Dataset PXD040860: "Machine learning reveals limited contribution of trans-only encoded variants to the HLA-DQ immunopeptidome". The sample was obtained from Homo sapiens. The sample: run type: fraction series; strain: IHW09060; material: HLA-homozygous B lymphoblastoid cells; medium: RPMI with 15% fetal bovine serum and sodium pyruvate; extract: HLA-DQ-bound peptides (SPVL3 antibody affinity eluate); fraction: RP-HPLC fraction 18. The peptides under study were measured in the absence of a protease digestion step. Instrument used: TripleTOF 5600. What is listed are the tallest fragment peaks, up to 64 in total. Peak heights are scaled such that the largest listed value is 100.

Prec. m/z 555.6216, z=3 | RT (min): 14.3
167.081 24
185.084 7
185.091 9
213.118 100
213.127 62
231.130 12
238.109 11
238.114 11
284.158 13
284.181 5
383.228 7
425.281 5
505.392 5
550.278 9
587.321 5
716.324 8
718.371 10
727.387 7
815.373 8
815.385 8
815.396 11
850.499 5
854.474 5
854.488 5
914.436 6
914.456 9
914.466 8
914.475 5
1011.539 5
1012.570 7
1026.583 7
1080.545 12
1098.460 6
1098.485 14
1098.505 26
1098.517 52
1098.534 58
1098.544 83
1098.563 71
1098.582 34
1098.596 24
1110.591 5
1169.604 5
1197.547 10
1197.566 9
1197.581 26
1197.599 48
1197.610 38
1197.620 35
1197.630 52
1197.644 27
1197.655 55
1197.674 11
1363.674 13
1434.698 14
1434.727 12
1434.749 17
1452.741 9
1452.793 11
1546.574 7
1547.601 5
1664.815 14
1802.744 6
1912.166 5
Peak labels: 167.081 b(2)-H2O, 185.091 b(2), 213.127 y(2), 284.158 b(3), 383.228 b(4), 718.371 b(14)-NH3++, 854.474 b(8), 1080.545 b(10)-H2O, 1098.544 b(10), 1169.604 a(11), 1197.610 b(11), 1363.674 b(13)-H2O, 1434.727 b(14)-H2O, 1452.741 b(14)
Interpretation: SPVVVRTDEDVPSAPP - 90%
Formula: C72H117N19O26; Precursor mass error: +0.8 ppm; Matched intensity: 25%; From protein: Receptor-type tyrosine-protein phosphatase S (PTPRS, Q13332); Species: Homo sapiens; Precursor neutral mass: 1663.843 Da; Stretches of unproven order: S1-P2, V5-D8, E9-D10, P12-A14